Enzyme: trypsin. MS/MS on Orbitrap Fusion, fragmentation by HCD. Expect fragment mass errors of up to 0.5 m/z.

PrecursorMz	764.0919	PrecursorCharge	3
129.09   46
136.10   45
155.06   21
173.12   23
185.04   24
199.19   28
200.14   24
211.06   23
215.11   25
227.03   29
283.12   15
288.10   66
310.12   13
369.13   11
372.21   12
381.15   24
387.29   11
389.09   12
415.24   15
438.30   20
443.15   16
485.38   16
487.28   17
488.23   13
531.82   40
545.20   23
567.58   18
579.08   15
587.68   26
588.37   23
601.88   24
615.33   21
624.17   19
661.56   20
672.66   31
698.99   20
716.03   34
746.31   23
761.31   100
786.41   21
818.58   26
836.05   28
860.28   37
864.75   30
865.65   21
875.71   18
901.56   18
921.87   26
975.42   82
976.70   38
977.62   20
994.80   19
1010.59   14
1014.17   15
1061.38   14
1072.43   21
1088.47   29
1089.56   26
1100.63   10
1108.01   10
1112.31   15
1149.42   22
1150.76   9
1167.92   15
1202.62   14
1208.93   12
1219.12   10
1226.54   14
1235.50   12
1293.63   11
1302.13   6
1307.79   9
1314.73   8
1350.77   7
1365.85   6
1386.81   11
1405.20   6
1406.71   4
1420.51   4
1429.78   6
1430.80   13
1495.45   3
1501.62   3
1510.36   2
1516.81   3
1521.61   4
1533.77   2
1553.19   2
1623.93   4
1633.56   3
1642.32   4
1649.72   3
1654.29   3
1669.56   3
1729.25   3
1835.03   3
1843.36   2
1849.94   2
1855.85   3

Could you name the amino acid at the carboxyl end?
K = lysine.

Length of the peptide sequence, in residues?
It contains 19 residues.

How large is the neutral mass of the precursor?
From (m/z − 1.00728) × 3 we get 2289.254 Da.

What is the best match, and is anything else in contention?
{"FGPFQRLENLIDVPLIQYK": "very high, 99%"}

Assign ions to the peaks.
y1-H2O = 129.09 | imm(Y) = 136.10 | y2 = 310.12 | y6++ = 381.15 | b9++ or y9++ = 545.20 | b10++ = 601.88 | b12++ = 716.03 | y6 = 761.31 | y7 = 860.28 | y15++ = 921.87 | y8 or b8 = 975.42 | y16++ = 994.80 | y9 = 1088.47 | b10 = 1202.62 | b16-H2O = 1835.03

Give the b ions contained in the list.
b10 and b12.